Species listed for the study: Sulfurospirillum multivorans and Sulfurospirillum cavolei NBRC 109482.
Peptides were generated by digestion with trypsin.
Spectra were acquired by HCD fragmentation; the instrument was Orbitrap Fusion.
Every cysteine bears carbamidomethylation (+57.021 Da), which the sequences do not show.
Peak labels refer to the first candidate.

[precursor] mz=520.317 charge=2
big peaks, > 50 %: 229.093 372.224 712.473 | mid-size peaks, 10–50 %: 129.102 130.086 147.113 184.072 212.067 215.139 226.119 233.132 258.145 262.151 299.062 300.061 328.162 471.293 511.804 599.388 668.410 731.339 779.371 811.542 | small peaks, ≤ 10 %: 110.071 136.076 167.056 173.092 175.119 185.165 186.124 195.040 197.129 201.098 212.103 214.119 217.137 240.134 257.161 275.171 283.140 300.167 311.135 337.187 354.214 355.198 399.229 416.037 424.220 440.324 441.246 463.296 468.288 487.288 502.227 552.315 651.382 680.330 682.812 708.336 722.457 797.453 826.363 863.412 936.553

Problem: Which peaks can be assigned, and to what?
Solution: y1-H2O 129.10 | y1-NH3 130.09 | y1 147.11 | int NV-CO 186.12 | int VP 197.13 | a2 201.10 | b2-NH3 212.07 | int NV 214.12 | int PQ 226.12 | b2 229.09 | y2-H2O 257.16 | y2-NH3 258.15 | y2 275.17 | a3 300.17 | b3-NH3 311.14 | b3 328.16 | y3-H2O 354.21 | y3-NH3 355.20 | y3 372.22 | b4-NH3 424.22 | int VIKV 440.32 | b4 441.25 | y8²⁺ 463.30 | y4 471.29 | precursor-NH3²⁺ 511.80 | b5-NH3 552.32 | y5 599.39 | b6-NH3 651.38 | b6 668.41 | y6 712.47 | y7 811.54

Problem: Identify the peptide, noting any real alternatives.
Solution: NNVIKVPQK
ID confidence: 99%

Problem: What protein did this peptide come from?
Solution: RND efflux system, periplasmic fusion protein CmeA (SMUL_0829, A0AA86AM20, Sulfurospirillum multivorans), residues 304 to 312.

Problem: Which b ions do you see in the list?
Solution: b2, b3, b4 and b6.